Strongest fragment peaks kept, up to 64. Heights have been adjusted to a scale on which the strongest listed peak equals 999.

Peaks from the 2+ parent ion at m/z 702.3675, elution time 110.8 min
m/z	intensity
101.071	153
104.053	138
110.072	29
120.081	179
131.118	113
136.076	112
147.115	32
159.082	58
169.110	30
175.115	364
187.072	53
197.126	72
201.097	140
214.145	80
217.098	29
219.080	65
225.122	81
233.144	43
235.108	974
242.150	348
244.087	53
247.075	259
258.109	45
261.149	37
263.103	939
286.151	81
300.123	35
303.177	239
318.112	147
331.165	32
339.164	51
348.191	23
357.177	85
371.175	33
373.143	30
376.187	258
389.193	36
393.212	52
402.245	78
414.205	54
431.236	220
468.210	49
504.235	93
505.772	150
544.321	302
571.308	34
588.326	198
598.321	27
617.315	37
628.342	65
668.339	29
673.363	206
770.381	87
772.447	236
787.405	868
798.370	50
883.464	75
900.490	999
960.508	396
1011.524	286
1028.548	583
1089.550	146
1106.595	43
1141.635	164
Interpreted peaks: 101.071 [Imm-Q]; 120.081 [Imm-F]; 235.108 [a2]; 242.150 [internal LQ]; 263.103 [b2]; 286.151 [y2-NH3]; 303.177 [y2]; 339.164 [internal LNE-H2O]; 348.191 [a3]; 357.177 [internal LNE]; 376.187 [b3]; 414.205 [y3-NH3]; 431.236 [y3]; 505.772 [y8-H2O 2+]; 544.321 [y4]; 673.363 [y5]; 770.381 [y6-NH3]; 787.405 [y6]; 883.464 [y7-NH3]; 900.490 [y7]; 1011.524 [y8-NH3]; 1028.548 [y8]; 1141.635 [y9]
ID: DFLQLNELQQR
ID confidence: confident
Precursor mass error: -0.0 ppm | Share of listed intensity explained: 67% | Cleavages seen: 8 of 10 | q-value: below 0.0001 | Observed mass: 1402.720 Da

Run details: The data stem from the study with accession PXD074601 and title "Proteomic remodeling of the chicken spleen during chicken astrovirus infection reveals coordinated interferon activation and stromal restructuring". Taxon: Gallus gallus. The sample: strain: specific-pathogen-free White Leghorn; material: spleen; time: 4 days post-infection. Proteolysis: trypsin. The data come from Q Exactive.